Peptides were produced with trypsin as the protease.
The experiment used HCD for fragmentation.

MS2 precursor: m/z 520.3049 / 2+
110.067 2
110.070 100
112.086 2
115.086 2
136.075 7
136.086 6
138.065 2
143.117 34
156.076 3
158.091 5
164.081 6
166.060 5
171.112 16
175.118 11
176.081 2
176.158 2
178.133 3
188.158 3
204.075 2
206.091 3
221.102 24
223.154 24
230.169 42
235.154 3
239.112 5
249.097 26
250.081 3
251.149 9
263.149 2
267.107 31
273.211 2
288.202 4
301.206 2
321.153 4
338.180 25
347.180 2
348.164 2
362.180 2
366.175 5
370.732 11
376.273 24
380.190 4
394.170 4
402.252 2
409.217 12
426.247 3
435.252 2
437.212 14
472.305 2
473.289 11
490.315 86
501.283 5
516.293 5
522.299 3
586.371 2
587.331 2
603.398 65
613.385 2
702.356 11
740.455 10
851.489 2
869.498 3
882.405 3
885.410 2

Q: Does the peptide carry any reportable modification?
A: Reportable modification: yes; a TMT 6/10/11-plex tag on K7.

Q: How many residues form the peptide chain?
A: The peptide is 7 residues long.

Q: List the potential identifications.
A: AVEHINK(tmt)
Match confidence: firm

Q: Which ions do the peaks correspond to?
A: 376.27 = y1 +K(tmt), 490.32 = y2 +N, 603.40 = y3 +I, 740.46 = y4 +H, 370.73 = y4^2, 869.50 = y5 +E, 435.25 = y5^2, 171.11 = b2 +AV, 437.21 = b4 +EH, 472.31 = y2-H2O, 473.29 = y2-NH3, 586.37 = y3-NH3, 851.49 = y5-H2O, 426.25 = y5-H2O^2, 143.12 = a2, 409.22 = a4, 223.15 = internal HI-CO, 239.11 = internal EH-CO, 249.10 = internal EH-H2O, 251.15 = internal HI, 267.11 = internal EH, 348.16 = internal VEH-H2O, 362.18 = internal EHI-H2O, 366.18 = internal VEH, 380.19 = internal EHI, 110.07 = imm(H), 230.17 = tag ion

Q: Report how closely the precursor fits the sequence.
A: The theoretical value, m/z 520.3085, yields a relative error of -7.0 ppm.

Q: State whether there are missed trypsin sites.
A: No site was missed.

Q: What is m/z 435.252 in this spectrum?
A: Peak m/z 435.252 -> y5^2: the last 5 residues (EHINK), charge 2+.